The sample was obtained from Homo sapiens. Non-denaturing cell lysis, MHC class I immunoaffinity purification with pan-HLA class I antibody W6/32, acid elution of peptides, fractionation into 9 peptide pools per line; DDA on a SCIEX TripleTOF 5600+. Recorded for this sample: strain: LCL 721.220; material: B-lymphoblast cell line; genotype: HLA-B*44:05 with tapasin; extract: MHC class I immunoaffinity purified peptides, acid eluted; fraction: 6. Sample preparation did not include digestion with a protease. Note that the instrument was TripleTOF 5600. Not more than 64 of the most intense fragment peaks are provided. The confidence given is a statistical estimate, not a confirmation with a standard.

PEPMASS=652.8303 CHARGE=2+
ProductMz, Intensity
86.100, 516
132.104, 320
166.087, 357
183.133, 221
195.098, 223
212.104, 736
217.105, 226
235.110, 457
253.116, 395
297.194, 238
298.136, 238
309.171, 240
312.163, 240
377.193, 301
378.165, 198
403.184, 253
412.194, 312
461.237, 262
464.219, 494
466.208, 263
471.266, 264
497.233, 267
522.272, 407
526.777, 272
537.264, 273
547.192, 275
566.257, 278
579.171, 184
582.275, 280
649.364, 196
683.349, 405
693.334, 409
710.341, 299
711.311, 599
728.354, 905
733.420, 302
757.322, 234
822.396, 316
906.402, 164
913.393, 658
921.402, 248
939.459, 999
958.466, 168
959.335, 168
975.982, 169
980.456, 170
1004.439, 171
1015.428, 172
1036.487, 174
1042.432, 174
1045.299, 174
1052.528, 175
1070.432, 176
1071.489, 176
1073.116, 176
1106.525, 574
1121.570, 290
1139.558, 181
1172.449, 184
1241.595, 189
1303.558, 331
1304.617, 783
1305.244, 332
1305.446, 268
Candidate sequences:
* QEKNVEPNISF 90%
PTMs: none | Share of listed intensity explained: 22% | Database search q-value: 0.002 | Source protein: tRNA (cytosine(38)-C(5))-methyltransferase (TRDMT1, O14717) | Residues: 206-216 | Taxon: Homo sapiens | Precursor neutral mass: 1303.646 Da | Order not shown by the fragments: Q1-E6, P7-N8
Annotation: 166.087 y_1; 235.110 y_2-H2O; 253.116 y_2; 526.777 b_9++; 710.341 b_6-H2O; 728.354 b_6; 939.459 b_8; 1052.528 b_9; 1121.570 b_10-H2O; 1139.558 b_10